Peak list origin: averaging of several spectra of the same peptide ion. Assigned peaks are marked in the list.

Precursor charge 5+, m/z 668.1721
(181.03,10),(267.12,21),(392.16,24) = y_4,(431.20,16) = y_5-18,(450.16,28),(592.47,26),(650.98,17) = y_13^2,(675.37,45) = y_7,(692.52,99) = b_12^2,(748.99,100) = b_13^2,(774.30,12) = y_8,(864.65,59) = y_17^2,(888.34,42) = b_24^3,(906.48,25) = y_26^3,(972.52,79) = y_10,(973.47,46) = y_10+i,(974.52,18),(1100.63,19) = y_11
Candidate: KPWAHEHEPVATLLEAVQSLKPTVLIGTSGK, probability 0.90
Chemical formula: C152H246N40O44; Backbone bonds with an ion: 10 of 30

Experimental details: Organism of origin: Zea mays. Method used for fragmentation: HCD. Fragment masses are of low resolution, good to about 0.5 m/z.